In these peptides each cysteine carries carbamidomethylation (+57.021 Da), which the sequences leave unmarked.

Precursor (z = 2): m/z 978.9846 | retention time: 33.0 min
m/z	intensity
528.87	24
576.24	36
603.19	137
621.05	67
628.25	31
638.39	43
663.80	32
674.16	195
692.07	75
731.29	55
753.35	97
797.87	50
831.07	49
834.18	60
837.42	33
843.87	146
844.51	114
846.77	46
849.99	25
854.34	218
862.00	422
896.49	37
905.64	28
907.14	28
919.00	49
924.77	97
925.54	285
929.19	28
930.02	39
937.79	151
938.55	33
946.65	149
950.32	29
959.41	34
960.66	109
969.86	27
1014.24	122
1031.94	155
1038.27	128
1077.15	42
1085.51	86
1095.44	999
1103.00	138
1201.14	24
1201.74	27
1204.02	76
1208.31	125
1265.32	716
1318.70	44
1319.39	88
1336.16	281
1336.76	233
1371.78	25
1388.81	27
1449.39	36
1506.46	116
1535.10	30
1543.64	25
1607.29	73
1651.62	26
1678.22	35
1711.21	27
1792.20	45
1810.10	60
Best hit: M(+15.99)MATGIAGIGLATDSM(+15.99)SAVK, 0.80 / MM(+15.99)ATGIAGIGLATDSM(+15.99)SAVK, 0.20
The peaks do not settle the modification site.
From protein: Formate acetyltransferase (C8U37_10680, A0A2T5IM95)
Location: 513-532
Organism: Trichococcus patagoniensis
Fragment matches for the leading candidate: 603.19 [b6-H2O]; 674.16 [b7-H2O]; 692.07 [b7]; 731.29 [b8-H2O]; 753.35 [y7]; 834.18 [a9]; 854.34 [y8]; 862.00 [b9]; 907.14 [y9-H2O]; 969.86 [prec-H2O++]; 1014.24 [b11-H2O]; 1038.27 [y10]; 1085.51 [b12-H2O]; 1095.44 [y11]; 1208.31 [y12]; 1265.32 [y13]; 1319.39 [b14]; 1449.39 [y15]; 1506.46 [y16]

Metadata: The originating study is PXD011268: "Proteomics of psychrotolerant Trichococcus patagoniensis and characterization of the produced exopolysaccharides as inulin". Species sampled: Trichococcus patagoniensis. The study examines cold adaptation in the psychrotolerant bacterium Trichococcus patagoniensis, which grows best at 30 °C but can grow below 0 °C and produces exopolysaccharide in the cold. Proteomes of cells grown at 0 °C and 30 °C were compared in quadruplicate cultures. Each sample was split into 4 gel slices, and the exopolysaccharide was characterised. Sample details: strain: DSM 18806T; material: cells; treatment: growth at 30 °C; extract: French press lysate, in-gel tryptic digest; fraction: gel slice a. Proteins were subjected to digestion with trypsin. The measurements used LTQ Orbitrap as the mass spectrometer and CID for fragmentation. Expect fragment mass errors of up to 0.5 m/z.